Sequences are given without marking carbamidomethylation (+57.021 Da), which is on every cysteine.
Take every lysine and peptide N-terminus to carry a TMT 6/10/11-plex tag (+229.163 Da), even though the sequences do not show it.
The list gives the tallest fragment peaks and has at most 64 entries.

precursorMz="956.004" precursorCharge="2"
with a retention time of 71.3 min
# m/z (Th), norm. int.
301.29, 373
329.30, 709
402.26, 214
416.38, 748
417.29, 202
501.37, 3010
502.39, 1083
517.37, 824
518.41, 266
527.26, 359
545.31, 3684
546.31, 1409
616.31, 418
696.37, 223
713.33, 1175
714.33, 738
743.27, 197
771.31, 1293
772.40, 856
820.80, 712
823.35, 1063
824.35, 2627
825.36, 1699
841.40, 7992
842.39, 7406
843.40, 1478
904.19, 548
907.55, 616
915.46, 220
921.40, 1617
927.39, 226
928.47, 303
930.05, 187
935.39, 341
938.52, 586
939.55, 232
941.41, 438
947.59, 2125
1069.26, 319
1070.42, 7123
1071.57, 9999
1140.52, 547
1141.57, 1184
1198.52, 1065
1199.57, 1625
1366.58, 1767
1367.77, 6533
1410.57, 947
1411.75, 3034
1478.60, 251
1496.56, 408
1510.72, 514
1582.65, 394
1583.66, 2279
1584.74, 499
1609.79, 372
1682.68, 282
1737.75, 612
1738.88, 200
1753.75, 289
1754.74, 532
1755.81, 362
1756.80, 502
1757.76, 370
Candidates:
* VSEPEAIDQPDVVQR, probability 0.99
Elemental formula: C79[13C]4H136N21[15N]O29; Theoretical neutral mass: 1909.9948 Da; Backbone bonds with an ion: 9 of 14; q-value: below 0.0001; Protein: Brefeldin A-inhibited guanine nucleotide-exchange protein 3 (Arfgef3, Q3UGY8); Residues whose order the peaks leave open: P4-E5, A6-D8, V13-R15
Fragment annotation: 301.29: a1 | 329.30: b1 | 402.26: y3 | 416.38: b2 | 417.29: b2 13C | 501.37: y4 | 502.39: y4 13C | 517.37: a3 | 527.26: b3-H2O | 545.31: b3 | 546.31: b3 13C | 616.31: y5 | 696.37: y6-NH3 | 713.33: y6 | 743.27: a5 | 771.31: b5 | 823.35: y7-H2O | 824.35: b6-H2O or y7-NH3 | 841.40: y7 | 927.39: a7 | 1070.42: b8 | 1140.52: y10 | 1198.52: b9 | 1366.58: y12 | 1410.57: b11 | 1478.60: y13-NH3 | 1582.65: y14

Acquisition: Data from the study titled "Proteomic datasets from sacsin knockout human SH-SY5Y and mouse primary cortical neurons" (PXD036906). Taxon: Mus musculus. Digested with trypsin. The method of fragmentation was CID. The fragment scans are low resolution (about ±0.5 m/z).